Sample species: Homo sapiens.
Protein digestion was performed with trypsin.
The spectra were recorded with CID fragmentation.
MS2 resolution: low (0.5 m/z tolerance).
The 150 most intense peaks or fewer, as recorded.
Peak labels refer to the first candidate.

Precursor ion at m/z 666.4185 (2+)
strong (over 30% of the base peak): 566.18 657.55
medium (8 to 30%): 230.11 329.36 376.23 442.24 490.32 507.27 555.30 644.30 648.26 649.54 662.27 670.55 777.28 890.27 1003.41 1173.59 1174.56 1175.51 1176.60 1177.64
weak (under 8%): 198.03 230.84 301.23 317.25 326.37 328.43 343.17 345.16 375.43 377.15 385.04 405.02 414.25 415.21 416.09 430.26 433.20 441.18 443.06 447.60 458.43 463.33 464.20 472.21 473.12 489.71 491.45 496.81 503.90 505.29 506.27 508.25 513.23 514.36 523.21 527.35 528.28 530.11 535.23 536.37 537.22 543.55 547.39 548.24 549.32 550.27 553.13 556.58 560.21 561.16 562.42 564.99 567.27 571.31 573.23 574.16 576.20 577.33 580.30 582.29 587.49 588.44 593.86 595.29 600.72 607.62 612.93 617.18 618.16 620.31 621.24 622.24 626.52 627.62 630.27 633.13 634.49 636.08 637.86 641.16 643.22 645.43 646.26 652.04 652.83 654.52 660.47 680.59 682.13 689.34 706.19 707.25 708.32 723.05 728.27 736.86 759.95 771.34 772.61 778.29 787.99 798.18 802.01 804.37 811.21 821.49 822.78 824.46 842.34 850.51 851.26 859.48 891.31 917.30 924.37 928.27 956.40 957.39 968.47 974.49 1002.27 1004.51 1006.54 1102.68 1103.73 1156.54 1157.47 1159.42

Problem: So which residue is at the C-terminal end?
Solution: Lysine, symbol K.

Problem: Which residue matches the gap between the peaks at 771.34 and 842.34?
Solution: The peaks are 71.00 apart, matching alanine (A) with residue mass 71.04.

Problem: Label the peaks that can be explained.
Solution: 376.23 is y1 +K(+229.16) | 490.32 is y2 +N | 561.16 is y3 +A | 662.27 is y4 +T | 777.28 is y5 +D | 890.27 is y6 +L | 1003.41 is y7 +L | 329.36 is b1 +(+229.16)-V | 442.24 is b2 +L | 555.30 is b3 +L | 670.55 is b4 +D | 771.34 is b5 +T | 842.34 is b6 +A | 956.40 is b7 +N | 644.30 is y4-H2O | 537.22 is b3-H2O | 301.23 is a1 | 414.25 is a2 | 527.35 is a3 | 657.55 is p-H2O++ | 377.15 is y1 isotope | 443.06 is b2 isotope | 491.45 is y2 isotope | 778.29 is y5 isotope | 891.31 is y6 isotope | 957.39 is b7 isotope | 1004.51 is y7 isotope

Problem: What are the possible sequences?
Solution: (+229.16)-VLLDTANK(+229.16)
Assignment confidence: 99%
Not ruled out: none found

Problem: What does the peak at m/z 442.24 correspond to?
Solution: m/z 442.24 is identified as b2, representing the first 2 residues (VL), charge 1+.

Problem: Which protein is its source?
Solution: Asparagine synthetase [glutamine-hydrolyzing] (ASNS, P08243), residues 124 to 131.

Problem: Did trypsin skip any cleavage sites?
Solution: No.